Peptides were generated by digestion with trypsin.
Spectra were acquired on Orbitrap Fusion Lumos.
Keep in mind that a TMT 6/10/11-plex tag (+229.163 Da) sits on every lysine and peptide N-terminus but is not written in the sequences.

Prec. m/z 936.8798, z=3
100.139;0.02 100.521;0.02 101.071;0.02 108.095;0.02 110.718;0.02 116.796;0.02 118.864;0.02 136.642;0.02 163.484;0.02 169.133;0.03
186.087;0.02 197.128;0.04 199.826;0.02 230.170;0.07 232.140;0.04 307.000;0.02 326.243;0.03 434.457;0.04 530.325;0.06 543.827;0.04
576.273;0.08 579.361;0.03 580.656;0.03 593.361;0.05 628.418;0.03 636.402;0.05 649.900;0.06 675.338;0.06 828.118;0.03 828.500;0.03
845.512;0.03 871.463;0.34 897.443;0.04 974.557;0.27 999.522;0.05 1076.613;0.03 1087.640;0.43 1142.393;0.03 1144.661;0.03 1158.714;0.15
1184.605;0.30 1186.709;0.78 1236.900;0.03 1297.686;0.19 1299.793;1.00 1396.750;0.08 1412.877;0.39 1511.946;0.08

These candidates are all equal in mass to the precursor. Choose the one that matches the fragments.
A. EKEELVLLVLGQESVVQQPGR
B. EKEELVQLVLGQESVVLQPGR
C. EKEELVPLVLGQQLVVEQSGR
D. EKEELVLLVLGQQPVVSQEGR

D, EKEELVLLVLGQQPVVSQEGR. Matched b and y ions per candidate: 12 for A, 5 for B, 7 for C and 15 for D.

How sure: 0.99
Interpreted peaks: 1299.79 b7+, 1186.71 b6+, 1087.64 b5+, 1412.88 b8+, 871.46 y8+, 1184.61 y11+, 974.56 b4+, 1297.69 y12+, 1158.71 a6+, 576.27 y5+, 1396.75 y13+, 1511.95 b9+, 230.17 tag ion, 675.34 y6+, 999.52 y9+, 197.13 int. PV, 232.14 y2+, 845.51 b3+, 326.24 int. LVL, 169.13 int. PV-CO, 186.09 int. GQ, 101.07 Imm-Q